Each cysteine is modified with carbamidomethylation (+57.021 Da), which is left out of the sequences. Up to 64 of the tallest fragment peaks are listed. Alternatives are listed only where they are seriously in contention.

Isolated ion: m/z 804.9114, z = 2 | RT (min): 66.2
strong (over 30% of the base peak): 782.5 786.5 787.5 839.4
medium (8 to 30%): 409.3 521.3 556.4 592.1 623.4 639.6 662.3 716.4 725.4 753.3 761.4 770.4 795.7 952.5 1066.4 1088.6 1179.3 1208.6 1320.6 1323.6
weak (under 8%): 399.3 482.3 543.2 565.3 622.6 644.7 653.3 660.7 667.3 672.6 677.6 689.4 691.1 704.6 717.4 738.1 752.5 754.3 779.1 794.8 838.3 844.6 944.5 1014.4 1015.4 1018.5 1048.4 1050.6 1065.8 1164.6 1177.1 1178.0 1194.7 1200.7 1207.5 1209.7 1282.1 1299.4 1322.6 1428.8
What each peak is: 409.3 = y3 +VER(+6), 556.4 = y4 +F, 782.5 = y6 +PE, 839.4 = y7 +G, 952.5 = y8 +L, 1066.4 = y9 +N, 1194.7 = y10 +Q, 1323.6 = y11 +E, 662.3 = y11 2+, 543.2 = b4, 770.4 = b6 +NL, 1428.8 = b12, 667.3 = y5-H2O, 752.5 = b6-H2O, 753.3 = b6-NH3, 795.7 = precursor-H2O 2+, 754.3 = b6-NH3 isotope
Interpretation: WVEQNLGPEFVER(+6)
Certainty: almost certain
Bond coverage: 9 of 12
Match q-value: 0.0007
Protein: 5'(3')-deoxyribonucleotidase, cytosolic type (Nt5c, Q9JM14)
Protein positions: 117-129
Order not shown by the fragments: W1-V2, P8-E9, V11-E12

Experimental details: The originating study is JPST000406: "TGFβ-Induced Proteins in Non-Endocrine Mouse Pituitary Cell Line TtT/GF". Material from Mus musculus was analysed. Enzyme: trypsin. Acquired on LTQ Orbitrap. Expect fragment mass errors of up to 0.5 m/z.